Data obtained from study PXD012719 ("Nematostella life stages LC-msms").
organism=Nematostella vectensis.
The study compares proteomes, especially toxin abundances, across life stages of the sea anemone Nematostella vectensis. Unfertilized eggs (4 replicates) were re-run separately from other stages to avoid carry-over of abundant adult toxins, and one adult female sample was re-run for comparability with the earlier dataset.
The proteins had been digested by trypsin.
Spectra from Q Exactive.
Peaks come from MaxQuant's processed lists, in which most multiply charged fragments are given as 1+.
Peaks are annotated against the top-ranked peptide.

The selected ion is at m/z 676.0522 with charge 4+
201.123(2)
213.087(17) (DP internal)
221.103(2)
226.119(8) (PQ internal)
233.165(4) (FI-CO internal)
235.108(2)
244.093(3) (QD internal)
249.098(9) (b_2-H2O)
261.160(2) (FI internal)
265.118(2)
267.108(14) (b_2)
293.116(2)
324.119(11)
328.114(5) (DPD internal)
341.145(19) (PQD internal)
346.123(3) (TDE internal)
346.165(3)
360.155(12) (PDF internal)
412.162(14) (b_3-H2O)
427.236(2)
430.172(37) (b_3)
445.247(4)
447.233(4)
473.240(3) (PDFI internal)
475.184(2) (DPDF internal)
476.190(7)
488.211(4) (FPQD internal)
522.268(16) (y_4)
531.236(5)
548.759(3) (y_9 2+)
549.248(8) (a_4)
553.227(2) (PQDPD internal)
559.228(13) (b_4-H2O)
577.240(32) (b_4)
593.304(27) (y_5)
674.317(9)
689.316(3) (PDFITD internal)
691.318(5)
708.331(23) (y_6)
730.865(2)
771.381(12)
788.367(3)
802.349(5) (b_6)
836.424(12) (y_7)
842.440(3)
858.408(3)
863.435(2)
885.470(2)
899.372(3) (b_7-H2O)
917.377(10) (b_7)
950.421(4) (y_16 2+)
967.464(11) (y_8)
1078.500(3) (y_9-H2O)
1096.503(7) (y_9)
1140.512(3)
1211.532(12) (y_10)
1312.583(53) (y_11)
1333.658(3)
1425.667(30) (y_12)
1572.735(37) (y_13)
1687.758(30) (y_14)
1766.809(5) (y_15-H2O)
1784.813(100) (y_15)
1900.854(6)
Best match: EHYFPQDPDFITDEMKDAPSYR [0.99]
Calculated monoisotopic mass: 2700.1802 Da | Matched intensity: 86% | Backbone bonds with an ion: 16 of 21 | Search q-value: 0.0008 | Neutral mass: 2700.180 Da